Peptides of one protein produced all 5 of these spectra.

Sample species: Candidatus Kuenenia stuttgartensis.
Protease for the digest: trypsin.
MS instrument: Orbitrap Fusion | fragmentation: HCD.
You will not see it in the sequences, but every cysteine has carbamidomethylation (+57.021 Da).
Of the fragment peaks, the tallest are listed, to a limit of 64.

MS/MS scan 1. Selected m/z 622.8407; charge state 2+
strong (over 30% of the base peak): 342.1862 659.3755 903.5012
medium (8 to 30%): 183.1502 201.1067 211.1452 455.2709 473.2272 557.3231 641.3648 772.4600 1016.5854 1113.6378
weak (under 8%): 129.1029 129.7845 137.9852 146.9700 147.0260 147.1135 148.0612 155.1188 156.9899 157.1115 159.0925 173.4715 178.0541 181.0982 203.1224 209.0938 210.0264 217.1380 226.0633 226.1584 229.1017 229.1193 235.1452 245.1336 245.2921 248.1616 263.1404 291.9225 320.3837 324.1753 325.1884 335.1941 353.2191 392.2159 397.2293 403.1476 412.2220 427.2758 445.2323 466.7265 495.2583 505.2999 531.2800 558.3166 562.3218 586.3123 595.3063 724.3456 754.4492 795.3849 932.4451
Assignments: 129.1029 -> y1-H2O | 147.1135 -> y1 | 183.1502 -> PI-CO internal | 201.1067 -> a2 | 211.1452 -> PI internal | 217.1380 -> IM-CO internal | 229.1017 -> b2 | 245.1336 -> IM internal | 248.1616 -> y2 | 324.1753 -> b3-H2O | 325.1884 -> PGLG internal | 335.1941 -> y3 | 342.1862 -> b3 | 392.2159 -> y4 | 412.2220 -> PGLGS internal | 445.2323 -> a4 | 455.2709 -> PIMI internal | 473.2272 -> b4 | 505.2999 -> y5 | 557.3231 -> y11^2 | 558.3166 -> a5 | 562.3218 -> y6 | 586.3123 -> b5 | 641.3648 -> y7-H2O | 659.3755 -> y7 | 754.4492 -> y8-H2O | 772.4600 -> y8 | 903.5012 -> y9 | 1016.5854 -> y10 | 1113.6378 -> y11
Match: MPIMIPGLGSTK - high, 99%

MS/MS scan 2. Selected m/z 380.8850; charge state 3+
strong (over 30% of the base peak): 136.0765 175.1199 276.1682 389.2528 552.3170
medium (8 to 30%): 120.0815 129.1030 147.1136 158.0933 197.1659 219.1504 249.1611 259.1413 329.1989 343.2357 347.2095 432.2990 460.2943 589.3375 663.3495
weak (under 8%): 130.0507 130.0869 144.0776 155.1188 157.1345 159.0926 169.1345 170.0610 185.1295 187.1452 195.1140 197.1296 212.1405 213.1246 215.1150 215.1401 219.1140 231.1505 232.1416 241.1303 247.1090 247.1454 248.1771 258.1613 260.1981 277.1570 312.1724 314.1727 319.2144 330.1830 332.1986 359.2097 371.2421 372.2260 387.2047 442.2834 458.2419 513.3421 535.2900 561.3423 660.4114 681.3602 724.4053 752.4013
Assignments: 120.0815 -> imm. F | 136.0765 -> imm. Y | 157.1345 -> AL-CO internal | 158.0933 -> y1-NH3 | 175.1199 -> y1 | 185.1295 -> AL internal | 187.1452 -> IT-CO internal | 197.1296 -> IT-H2O internal | 215.1401 -> IT internal | 219.1140 -> FA internal | 248.1771 -> a2 | 249.1611 -> YI-CO internal | 258.1613 -> b2-H2O | 277.1570 -> YI internal | 314.1727 -> ALE internal | 319.2144 -> a3 | 329.1989 -> b3-H2O | 330.1830 -> b3-NH3 | 332.1986 -> FAL internal | 347.2095 -> b3 | 371.2421 -> y3-H2O | 372.2260 -> y3-NH3 | 389.2528 -> y3 | 432.2990 -> a4 | 442.2834 -> b4-H2O | 460.2943 -> b4 | 535.2900 -> y4-NH3 | 552.3170 -> y4 | 561.3423 -> a5 | 589.3375 -> b5 | 663.3495 -> y5-H2O | 681.3602 -> y5 | 724.4053 -> a6 | 752.4013 -> b6
Match: KFALEYITR - high, 99%

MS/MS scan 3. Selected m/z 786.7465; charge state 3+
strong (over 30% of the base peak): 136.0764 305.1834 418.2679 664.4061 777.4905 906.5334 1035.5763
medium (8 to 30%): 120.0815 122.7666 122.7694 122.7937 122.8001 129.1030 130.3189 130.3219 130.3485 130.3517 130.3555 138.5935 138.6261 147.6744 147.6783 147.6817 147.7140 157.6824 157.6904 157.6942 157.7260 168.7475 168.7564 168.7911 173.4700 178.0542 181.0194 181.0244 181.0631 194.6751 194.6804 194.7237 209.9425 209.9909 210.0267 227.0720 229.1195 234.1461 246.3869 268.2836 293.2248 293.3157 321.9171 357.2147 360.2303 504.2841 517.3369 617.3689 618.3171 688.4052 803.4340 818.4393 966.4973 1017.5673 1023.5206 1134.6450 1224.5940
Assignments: 120.0815 -> imm. F | 129.1030 -> y1-H2O | 136.0764 -> imm. Y | 229.1195 -> b2 | 234.1461 -> y2 | 305.1834 -> y3 | 357.2147 -> b3 | 360.2303 -> IFV internal | 418.2679 -> y4 | 504.2841 -> b4 | 517.3369 -> y5 | 617.3689 -> b5 | 664.4061 -> y6 | 688.4052 -> b6 | 777.4905 -> y7 | 803.4340 -> b7 | 906.5334 -> y8 | 966.4973 -> b8 | 1017.5673 -> y9-H2O | 1023.5206 -> b9 | 1035.5763 -> y9 | 1134.6450 -> y10 | 1224.5940 -> b11
Match: IDKFIADYGSNVEEIFVLASK - high, 99%

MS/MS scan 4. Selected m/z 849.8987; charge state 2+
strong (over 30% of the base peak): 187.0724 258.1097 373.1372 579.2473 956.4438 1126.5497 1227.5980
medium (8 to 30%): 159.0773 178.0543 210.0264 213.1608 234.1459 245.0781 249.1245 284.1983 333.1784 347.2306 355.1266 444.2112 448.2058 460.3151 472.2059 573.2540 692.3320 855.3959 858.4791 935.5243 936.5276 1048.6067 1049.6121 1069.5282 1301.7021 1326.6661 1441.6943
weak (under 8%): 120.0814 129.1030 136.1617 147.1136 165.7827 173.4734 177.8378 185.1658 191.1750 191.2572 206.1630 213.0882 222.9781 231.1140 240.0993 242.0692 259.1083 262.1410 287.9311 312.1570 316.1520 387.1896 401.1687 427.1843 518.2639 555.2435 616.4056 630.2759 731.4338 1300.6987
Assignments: 129.1030 -> y1-H2O | 147.1136 -> y1 | 159.0773 -> a2 | 187.0724 -> b2 | 240.0993 -> b3-H2O | 258.1097 -> b3 | 262.1410 -> y2 | 316.1520 -> y3-NH3 | 333.1784 -> y3 | 355.1266 -> b4-H2O | 373.1372 -> b4 | 387.1896 -> ADVT internal | 444.2112 -> a5 | 448.2058 -> y4 | 472.2059 -> b5 | 555.2435 -> b6-H2O | 573.2540 -> b6 | 579.2473 -> y5 | 630.2759 -> b7 | 692.3320 -> y6 | 855.3959 -> y7 | 956.4438 -> y8 | 1069.5282 -> y9 | 1126.5497 -> y10 | 1227.5980 -> y11 | 1326.6661 -> y12 | 1441.6943 -> y13
Match: DAADVTGITYIMDADK - high, 99%
Likely also present: EFDEQLGFDGVILSK, 2+, precursor 848.93. Ions: 234.1459 -> y2 | 347.2306 -> y3 | 460.3151 -> y4 | 616.4056 -> y6 | 731.4338 -> y7 | 935.5243 -> y9 | 1048.6067 -> y10

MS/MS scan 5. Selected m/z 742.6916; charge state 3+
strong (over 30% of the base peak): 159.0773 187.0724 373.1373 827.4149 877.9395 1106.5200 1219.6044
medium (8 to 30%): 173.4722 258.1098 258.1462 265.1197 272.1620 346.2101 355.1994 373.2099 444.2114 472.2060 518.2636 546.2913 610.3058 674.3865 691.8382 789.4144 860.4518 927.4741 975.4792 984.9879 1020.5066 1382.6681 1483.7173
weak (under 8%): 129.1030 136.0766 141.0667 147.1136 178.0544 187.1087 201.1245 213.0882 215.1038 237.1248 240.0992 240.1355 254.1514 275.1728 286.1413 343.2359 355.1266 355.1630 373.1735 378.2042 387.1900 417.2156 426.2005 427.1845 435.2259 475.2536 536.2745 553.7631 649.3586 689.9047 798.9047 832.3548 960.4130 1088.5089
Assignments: 129.1030 -> y1-H2O | 136.0766 -> imm. Y | 147.1136 -> y1 | 159.0773 -> a2 | 187.0724 -> b2 | 187.1087 -> DV-CO internal | 201.1245 -> VT internal | 215.1038 -> DV internal | 237.1248 -> TY-CO internal | 240.0992 -> b3-H2O | 254.1514 -> TGI-H2O internal | 258.1098 -> b3 | 258.1462 -> y2-NH3 | 265.1197 -> TY internal | 272.1620 -> TGI internal | 275.1728 -> y2 | 286.1413 -> ADV internal | 346.2101 -> y3 | 355.1266 -> b4-H2O | 373.1373 -> b4 | 373.1735 -> DVTG internal | 373.2099 -> TGIT internal | 378.2042 -> ITY internal | 387.1900 -> ADVT internal | 435.2259 -> GITY internal | 444.2114 -> a5 | 472.2060 -> b5 | 475.2536 -> y4 | 546.2913 -> y5 | 553.7631 -> y10^2 | 610.3058 -> y11^2 | 674.3865 -> y6 | 691.8382 -> y12^2 | 789.4144 -> y7 | 798.9047 -> y14^2 | 827.4149 -> y15^2 | 860.4518 -> y8 | 877.9395 -> y16^2 | 927.4741 -> y17^2 | 975.4792 -> y9 | 984.9879 -> y18^2 | 1020.5066 -> y19^2 | 1088.5089 -> y10-H2O | 1106.5200 -> y10 | 1219.6044 -> y11 | 1382.6681 -> y12 | 1483.7173 -> y13
Match: DAADVTGITYIMDADKAEAQK - high, 99%

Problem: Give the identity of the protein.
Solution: Glutamate synthase (NADPH) large chain (KsCSTR_24380, Q1Q3W5, Kuenenia stuttgartiensis).

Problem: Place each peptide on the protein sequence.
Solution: MPIMIPGLGSTK (116-127), IDKFIADYGSNVEEIFVLASK (425-445), KFALEYITR (484-492), DAADVTGITYIMDADK (501-516), DAADVTGITYIMDADKAEAQK (501-521).

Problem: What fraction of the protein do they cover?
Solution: 63 of its 579 residues (11%).